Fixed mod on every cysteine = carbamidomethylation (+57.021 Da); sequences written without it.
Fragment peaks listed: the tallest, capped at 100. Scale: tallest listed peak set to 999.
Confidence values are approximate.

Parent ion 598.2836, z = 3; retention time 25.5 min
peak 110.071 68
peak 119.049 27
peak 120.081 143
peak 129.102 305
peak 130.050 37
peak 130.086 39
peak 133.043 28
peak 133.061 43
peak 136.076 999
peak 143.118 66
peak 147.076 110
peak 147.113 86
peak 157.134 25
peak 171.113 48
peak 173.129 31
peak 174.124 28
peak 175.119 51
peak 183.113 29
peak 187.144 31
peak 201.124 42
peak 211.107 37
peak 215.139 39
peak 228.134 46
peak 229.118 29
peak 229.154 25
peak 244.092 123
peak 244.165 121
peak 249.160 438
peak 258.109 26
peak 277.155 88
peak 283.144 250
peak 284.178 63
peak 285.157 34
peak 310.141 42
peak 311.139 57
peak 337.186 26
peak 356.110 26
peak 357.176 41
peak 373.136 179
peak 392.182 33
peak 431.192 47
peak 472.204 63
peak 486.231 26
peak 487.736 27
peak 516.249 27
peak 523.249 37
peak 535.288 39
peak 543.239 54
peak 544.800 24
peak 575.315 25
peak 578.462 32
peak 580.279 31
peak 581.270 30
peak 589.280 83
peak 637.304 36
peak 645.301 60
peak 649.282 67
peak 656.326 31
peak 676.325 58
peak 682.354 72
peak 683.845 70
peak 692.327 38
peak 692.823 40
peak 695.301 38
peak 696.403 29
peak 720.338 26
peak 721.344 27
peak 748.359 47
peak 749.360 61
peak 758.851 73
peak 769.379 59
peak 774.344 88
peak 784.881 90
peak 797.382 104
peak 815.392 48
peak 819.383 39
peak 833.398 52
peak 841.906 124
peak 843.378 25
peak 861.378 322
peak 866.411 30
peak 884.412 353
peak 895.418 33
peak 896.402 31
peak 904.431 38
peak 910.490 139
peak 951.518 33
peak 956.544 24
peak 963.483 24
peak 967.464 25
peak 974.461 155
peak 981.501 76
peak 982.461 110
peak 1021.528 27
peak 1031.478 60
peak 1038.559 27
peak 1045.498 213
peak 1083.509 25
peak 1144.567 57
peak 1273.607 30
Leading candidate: YLDQEVALSEDM(ox)VHK, probability 0.99
Theoretical neutral mass: 1791.8349 Da
Precursor mass error: -3.3 ppm
Share of listed intensity explained: 55%
Backbone bonds with an ion: 11 of 14
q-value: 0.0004
Precursor neutral mass: 1791.829 Da
Marked peaks:
mz,ion
147.113,y1 +K
645.301,y5
774.344,y6 +E
861.378,y7 +S
431.192,y7++
974.461,y8 +L
487.736,y8++
1045.498,y9 +A
523.249,y9++
1144.567,y10 +V
1273.607,y11 +E
637.304,y11++
758.851,y13++ +DQ
815.392,y14++ +L
277.155,b2 +YL
392.182,b3 +D
649.282,b5 +QE
819.383,b7 +VA
129.102,y1-H2O
130.086,y1-NH3
797.382,y7-CH4SO
981.501,y9-CH4SO
692.327,y12-H2O++
692.823,y12-NH3++
249.160,a2
143.118,VA-CO internal
171.113,VA internal
173.129,LS-CO internal
183.113,LS-H2O internal
201.124,LS internal
229.118,LD internal
244.092,DQ internal
258.109,QE internal
357.176,LDQ internal
373.136,DQE internal
472.204,DQEV internal
110.071,immonium H
136.076,immonium Y

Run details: The sample is from Scophthalmus maximus. Sample details: material: liver lipid droplets; time: 48 hours post-injection; treatment: PBS injection (control). Proteins were digested with trypsin. Instrument and fragmentation method: Q Exactive HF, HCD.